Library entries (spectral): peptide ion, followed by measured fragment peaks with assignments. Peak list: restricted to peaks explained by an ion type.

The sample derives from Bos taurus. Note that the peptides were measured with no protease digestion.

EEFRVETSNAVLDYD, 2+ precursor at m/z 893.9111
'102.0543','2'(a1) '120.0802','5'(imm(F)) '136.0752','23'(imm(Y)) '201.1221','2'(VE-CO internal)
'229.1166','3'(VE internal) '259.0906','2'(b2) '279.0967','8'(y2-H2O) '297.1067','22'(y2)
'328.1848','5'(VLD internal) '374.1641','2'(TSNA internal) '392.1786','4'(LDY internal) '399.2196','2'(AVLD internal)
'412.1331','3'(y3) '507.2077','2'(y4-H2O) '525.2177','6'(y4) '562.2589','3'(b4)
'622.7966','2'(b11-H2O²⁺) '661.3271','2'(b5) '772.3608','3'(b6-H2O) '790.3690','4'(b6)
'873.4041','2'(b7-H2O) '891.4189','6'(b7) '960.4377','2'(b8-H2O) '978.4500','5'(b8)
'1074.4824','10'(b9-H2O) '1092.4913','28'(b9) '1135.5322','8'(a10) '1145.5194','19'(b10-H2O)
'1163.5264','100'(b10) '1234.6031','21'(a11) '1244.5824','6'(b11-H2O) '1262.5950','77'(b11)
'1347.6779','7'(a12) '1375.6787','36'(b12) '1490.7041','50'(b13)
Confidence: 99%

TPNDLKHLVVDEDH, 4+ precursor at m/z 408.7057
'110.0711','32'(imm(H)) '156.0763','64'(y1) '171.1125','10'(a2) '199.1072','9'(b2)
'212.1026','8'(PN internal) '251.1495','6'(HL internal) '253.0924','9'(y2-H2O) '271.1028','36'(y2)
'327.1288','22'(PND internal) '379.2439','6'(LKH internal) '382.1345','18'(y3-H2O) '400.1450','24'(y3)
'428.1759','19'(b4) '478.3106','6'(KHLV internal) '492.3275','5'(LKHL internal) '497.1616','7'(y4-H2O)
'515.1717','90'(y4) '596.2303','10'(y5-H2O) '614.2397','100'(y5) '669.3553','5'(b6)
'705.3654','24'(PNDLKH internal) '713.3083','32'(y6) '788.4027','43'(b7-H2O) '806.4159','29'(b7)
'808.3799','5'(y7-H2O) '826.3926','20'(y7) '891.5001','29'(a8) '901.4896','10'(b8-H2O)
'919.4954','48'(b8) '963.4503','26'(y8) '990.5692','28'(a9) '1018.5655','15'(b9)
'1091.5417','12'(y9) '1204.6265','17'(y10) '1319.6543','12'(y11) '1416.6766','11'(y12-NH3)
'1433.6987','38'(y12) '1530.7490','70'(y13)
Confidence: 99%

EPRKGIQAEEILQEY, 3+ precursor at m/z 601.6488
'101.0707','6'(imm(Q)) '102.0544','7'(a1) '136.0753','16'(imm(Y)) '182.0806','33'(y1)
'242.1488','5'(IQ internal) '258.1076','6'(QE internal) '293.1120','36'(y2-H2O) '311.1217','5'(y2)
'330.1283','2'(AEE internal) '421.1698','5'(y3-H2O) '439.1805','2'(y3) '809.4601','2'(b7)
'991.5237','7'(b9-H2O) '1009.5386','2'(b9) '1120.5680','17'(b10-H2O) '1138.5815','39'(b10)
'1223.6726','19'(a11) '1251.6625','100'(b11) '1336.7567','9'(a12) '1346.7355','30'(b12-H2O)
'1364.7426','60'(b12) '1474.7982','15'(b13-H2O) '1492.8107','49'(b13) '1559.8025','7'(y13-NH3)
'1604.8314','17'(b14-NH3) '1621.8475','28'(b14)
Confidence: 99%

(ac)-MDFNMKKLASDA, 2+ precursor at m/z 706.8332
'120.0806','5'(imm(F)) '146.0625','1'(a1) '174.0580','2'(b1) '205.0813','1'(y2)
'289.0846','2'(b2) '292.1124','1'(y3) '377.1435','1'(DFN internal) '550.1954','2'(b4)
'604.3295','2'(y6) '620.3032','3'(y11²⁺) '732.4236','3'(y7) '863.4597','3'(y8)
'937.4239','1'(b7) '977.5089','4'(y9) '1050.5099','3'(b8) '1121.5458','3'(b9)
'1124.5713','8'(y10) '1239.5952','3'(y11) '1323.6019','13'(b11) '1412.6499','100'(precursor)
Confidence: 99%

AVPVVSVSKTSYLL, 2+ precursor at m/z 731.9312
'132.1018','5'(y1) '136.0754','16'(imm(Y)) '143.1175','9'(a2) '171.1125','9'(b2)
'245.1847','10'(y2) '268.1650','8'(b3) '274.1390','7'(SVS internal) '296.1957','15'(VPV internal)
'383.2303','7'(PVVS internal) '811.4539','24'(y7) '910.5289','10'(y8) '997.5550','56'(y9)
'1096.6226','67'(y10) '1195.6879','9'(y11) '1292.7439','100'(y12)
Confidence: 99%